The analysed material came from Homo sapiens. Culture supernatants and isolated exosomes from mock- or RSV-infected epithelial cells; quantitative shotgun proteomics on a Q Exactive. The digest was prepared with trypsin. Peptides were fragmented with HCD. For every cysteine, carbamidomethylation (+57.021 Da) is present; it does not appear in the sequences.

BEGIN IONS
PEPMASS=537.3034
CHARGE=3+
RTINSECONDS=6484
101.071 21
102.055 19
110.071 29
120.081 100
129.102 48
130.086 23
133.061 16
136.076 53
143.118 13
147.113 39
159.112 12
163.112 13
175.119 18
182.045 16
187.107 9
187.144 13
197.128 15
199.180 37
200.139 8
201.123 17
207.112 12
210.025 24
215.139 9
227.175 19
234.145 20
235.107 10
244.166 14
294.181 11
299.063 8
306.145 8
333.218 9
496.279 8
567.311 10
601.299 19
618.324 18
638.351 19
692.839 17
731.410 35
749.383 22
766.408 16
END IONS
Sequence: KEVFNILQAAYVSK
Certainty: 0.99
Modifications: none
Calculated monoisotopic mass: 1608.8875 Da
Error: +0.5 ppm
Intensity explained: 71%
Bonds covered: 9 of 13
From protein: Hepatocyte growth factor receptor (MET, P08581)
Residues: 311-324
Organism: Homo sapiens
Measured neutral mass: 1608.888 Da
Identified fragments: Q immonium 101.07, E immonium 102.06, F immonium 120.08, y1-H2O+ 129.10, y1-NH3+ 130.09, Y immonium 136.08, y1+ 147.11, int(VS-CO) 159.11, int(VS) 187.11, int(IL-CO) 199.18, int(AY-CO) 207.11, int(IL) 227.18, y2+ 234.15, int(AY) 235.11, int(AAY) 306.15, y3+ 333.22, y4+ 496.28, y5+ 567.31, b5-NH3+ 601.30, b5+ 618.32, y6+ 638.35, b6+ 731.41, y7-NH3+ 749.38, y7+ 766.41